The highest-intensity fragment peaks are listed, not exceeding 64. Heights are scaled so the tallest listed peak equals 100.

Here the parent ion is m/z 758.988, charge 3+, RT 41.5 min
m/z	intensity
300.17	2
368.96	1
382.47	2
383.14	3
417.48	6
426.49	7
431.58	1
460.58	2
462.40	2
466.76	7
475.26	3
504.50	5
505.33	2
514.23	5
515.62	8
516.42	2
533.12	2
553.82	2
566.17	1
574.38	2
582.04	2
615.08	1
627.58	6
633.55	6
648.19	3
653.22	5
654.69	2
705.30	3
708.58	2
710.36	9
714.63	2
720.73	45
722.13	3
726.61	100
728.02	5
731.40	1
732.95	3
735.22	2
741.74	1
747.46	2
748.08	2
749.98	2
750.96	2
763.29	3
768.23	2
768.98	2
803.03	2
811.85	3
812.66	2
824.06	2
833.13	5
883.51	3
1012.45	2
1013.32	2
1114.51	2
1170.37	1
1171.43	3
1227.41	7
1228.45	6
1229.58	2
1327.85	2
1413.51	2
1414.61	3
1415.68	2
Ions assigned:
426.49: b6-H3PO4^2+
475.26: b6^2+
504.50: b8-H3PO4^2+
514.23: b3-H3PO4
533.12: b9-H3PO4^2+
653.22: y6
705.30: b12-H3PO4^2+
726.61: p-H3PO4^3+
763.29: b13-H3PO4^2+
768.23: y7
811.85: b13^2+
1170.37: y11
1227.41: y12
1228.45: y12 isotope
1413.51: y14
First choice: (+229.16)-SQS(+79.97)LHSVGGTEDDSSC(+57.02)GSR
Probability: 50%
Next best: (+229.16)-S(+79.97)QSLHSVGGTEDDSSC(+57.02)GSR (50%)
Protein: Neuronal tyrosine-phosphorylated phosphoinositide-3-kinase adapter 2 (Nyap2, Q8BM65)
Protein positions: 118-136
Species: Mus musculus

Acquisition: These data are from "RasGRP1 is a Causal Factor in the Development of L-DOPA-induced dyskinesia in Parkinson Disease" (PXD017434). The sample derives from Mus musculus. Conditions of this sample: material: striatum; treatment: L-DOPA; extract: phosphopeptide enrichment (Fe-NTA). Digest: trypsin. Setup: Orbitrap Fusion, CID. The fragment scans are low resolution (about ±0.5 m/z).